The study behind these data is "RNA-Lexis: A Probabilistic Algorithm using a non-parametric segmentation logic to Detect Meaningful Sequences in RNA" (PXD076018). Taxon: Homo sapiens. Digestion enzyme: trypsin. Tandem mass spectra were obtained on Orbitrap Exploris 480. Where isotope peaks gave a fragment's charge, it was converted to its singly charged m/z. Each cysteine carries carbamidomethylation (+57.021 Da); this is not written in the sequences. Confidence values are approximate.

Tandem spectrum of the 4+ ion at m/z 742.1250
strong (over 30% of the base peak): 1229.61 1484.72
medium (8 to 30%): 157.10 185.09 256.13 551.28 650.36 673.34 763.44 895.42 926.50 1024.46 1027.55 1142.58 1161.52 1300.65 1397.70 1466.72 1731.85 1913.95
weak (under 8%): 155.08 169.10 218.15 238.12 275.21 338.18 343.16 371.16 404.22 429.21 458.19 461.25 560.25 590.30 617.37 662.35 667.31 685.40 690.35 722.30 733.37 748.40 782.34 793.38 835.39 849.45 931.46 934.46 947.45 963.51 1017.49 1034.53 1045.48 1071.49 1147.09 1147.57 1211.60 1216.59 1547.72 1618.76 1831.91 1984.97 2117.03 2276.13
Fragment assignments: {"275.21": "y_2", "429.21": "b_4", "560.25": "b_5", "617.37": "y_5", "673.34": "b_6", "748.40": "y_6", "849.45": "y_7", "963.51": "y_8", "1017.49": "y_9-NH3", "1034.53": "y_9", "1071.49": "b_10", "1147.09": "y_21++", "1547.72": "b_14", "1618.76": "b_15", "1731.85": "b_16", "1913.95": "b_18-H2O", "1984.97": "b_19-H2O", "2117.03": "b_20", "2276.13": "y_21-NH3"}
ID: KDGQMLPGEDEPLHALVTANTMENVKK
Assignment confidence: very strong, 99%
Modified residues: none
Elemental formula: C126H209N35O43S2
Theoretical neutral mass: 2964.4685 Da
Precursor mass error: +0.8 ppm
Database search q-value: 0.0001
Protein match: Splicing factor 1 (SF1, Q15637)
Protein's organism: Homo sapiens
Order taken from the database: K1-Q4, P7-D10, E11-H14, V17-T18, E23-V25